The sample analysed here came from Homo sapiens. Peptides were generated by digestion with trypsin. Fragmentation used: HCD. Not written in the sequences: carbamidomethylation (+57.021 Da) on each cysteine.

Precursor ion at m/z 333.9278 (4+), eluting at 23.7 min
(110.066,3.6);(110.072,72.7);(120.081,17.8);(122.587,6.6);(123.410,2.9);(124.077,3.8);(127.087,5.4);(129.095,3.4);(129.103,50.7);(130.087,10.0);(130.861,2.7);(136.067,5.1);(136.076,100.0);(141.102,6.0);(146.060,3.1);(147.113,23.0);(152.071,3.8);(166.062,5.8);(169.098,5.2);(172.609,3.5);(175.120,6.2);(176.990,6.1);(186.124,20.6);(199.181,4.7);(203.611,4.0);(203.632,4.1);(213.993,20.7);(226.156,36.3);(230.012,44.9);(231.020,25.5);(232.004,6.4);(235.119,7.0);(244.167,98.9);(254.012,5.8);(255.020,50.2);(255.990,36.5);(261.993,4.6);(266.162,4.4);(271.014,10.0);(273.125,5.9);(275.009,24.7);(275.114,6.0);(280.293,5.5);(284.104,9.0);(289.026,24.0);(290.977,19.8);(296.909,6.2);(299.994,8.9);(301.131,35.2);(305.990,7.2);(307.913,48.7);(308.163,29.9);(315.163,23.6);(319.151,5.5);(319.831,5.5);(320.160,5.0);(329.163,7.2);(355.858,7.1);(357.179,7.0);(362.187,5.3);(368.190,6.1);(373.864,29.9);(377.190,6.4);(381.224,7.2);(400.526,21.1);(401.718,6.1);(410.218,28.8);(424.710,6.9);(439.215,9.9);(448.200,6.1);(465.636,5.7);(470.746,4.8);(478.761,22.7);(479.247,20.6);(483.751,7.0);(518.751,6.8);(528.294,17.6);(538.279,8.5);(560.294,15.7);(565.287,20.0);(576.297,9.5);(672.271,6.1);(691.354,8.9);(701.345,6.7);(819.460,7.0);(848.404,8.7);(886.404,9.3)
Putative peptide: NVYHKYFHPK
Certainty: very strong
Formula: C65H89N17O14; Calculated mass: 1331.6775 Da; Mass error: +3.4 ppm; Share of listed intensity explained: 42%; Protein: Intraflagellar transport protein 52 homolog (IFT52, Q9Y366); Residues: 118-127; Taxon: Homo sapiens; Order not shown by the fragments: N1-V2
Ion assignments: {"147.113": "y1 +K", "244.167": "y2 +P", "122.587": "y2^2+", "381.224": "y3 +H", "528.294": "y4 +F", "691.354": "y5 +Y", "819.460": "y6 +K", "478.761": "y7^2+ +H", "560.294": "y8^2+ +Y", "373.864": "y8^3+", "129.103": "y1-18", "130.087": "y1-17", "226.156": "y2-18", "401.718": "y6-17^2+", "186.124": "a2", "448.200": "int(YFH)", "576.297": "int(HKYF)", "110.072": "H immonium", "120.081": "F immonium", "136.076": "Y immonium"}